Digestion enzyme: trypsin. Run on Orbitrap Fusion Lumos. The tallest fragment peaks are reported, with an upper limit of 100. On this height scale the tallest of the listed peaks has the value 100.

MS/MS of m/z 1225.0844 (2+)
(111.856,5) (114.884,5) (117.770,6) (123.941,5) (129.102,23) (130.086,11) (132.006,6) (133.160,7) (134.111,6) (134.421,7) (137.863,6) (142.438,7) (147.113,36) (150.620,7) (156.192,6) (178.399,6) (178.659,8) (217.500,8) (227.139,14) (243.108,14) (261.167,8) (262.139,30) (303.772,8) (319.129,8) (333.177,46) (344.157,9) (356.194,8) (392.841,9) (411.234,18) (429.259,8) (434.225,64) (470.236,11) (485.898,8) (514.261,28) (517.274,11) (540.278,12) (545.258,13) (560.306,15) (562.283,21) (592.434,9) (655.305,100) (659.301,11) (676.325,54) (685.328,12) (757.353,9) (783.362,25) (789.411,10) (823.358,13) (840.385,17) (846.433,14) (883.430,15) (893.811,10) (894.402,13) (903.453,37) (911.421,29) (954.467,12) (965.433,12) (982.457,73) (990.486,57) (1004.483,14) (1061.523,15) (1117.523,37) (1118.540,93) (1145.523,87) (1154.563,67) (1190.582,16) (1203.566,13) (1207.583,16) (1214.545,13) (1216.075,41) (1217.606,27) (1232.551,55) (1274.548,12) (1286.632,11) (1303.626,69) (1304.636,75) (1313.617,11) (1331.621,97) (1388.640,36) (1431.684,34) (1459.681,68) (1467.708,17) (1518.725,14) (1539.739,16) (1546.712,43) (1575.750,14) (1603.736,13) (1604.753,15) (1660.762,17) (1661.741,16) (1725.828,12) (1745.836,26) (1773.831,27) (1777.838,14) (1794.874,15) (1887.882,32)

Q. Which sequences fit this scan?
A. [Delta:H(2)C(2)]-DIREDQGAAYSVGASGGLNQTADK
Reliability: 90%

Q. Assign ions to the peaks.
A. 129.102 -> y1-H2O, 130.086 -> y1-NH3, 147.113 -> y1, 227.139 -> a2, 243.108 -> internal NQ, 262.139 -> y2, 333.177 -> y3, 344.157 -> internal NQT, 356.194 -> internal LNQ, 411.234 -> b3, 434.225 -> y4, 514.261 -> internal IRED, 540.278 -> b4, 545.258 -> y5-NH3, 562.283 -> y5, 655.305 -> b5, 659.301 -> y6-NH3, 676.325 -> y6, 783.362 -> b6, 789.411 -> y7, 823.358 -> b7-NH3, 840.385 -> b7, 846.433 -> y8, 883.430 -> a8, 894.402 -> b8-NH3, 903.453 -> y9, 911.421 -> b8, 954.467 -> a9, 965.433 -> b9-NH3, 982.457 -> b9, 990.486 -> y10, 1061.523 -> y11, 1117.523 -> a10, 1118.540 -> y12, 1145.523 -> b10, 1154.563 -> y23++, 1214.545 -> b11-H2O, 1216.075 -> prec-H2O++, 1217.606 -> y13, 1232.551 -> b11, 1286.632 -> y14-H2O, 1303.626 -> a12, 1304.636 -> y14, 1313.617 -> b12-H2O, 1331.621 -> b12, 1388.640 -> b13, 1431.684 -> a14, 1459.681 -> b14, 1467.708 -> y15, 1518.725 -> a15, 1546.712 -> b15, 1575.750 -> a16, 1603.736 -> b16, 1660.762 -> b17, 1745.836 -> a18, 1773.831 -> b18, 1777.838 -> y19-NH3, 1794.874 -> y19, 1887.882 -> b19

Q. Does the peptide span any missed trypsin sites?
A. 1, namely after R3.

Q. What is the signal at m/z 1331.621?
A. At m/z 1331.621 the ion is b12, which denotes the first 12 residues (DIREDQGAAYSV), charge 1+.

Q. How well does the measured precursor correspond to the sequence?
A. Error in ppm: +1.0 (calculated m/z 1225.0831).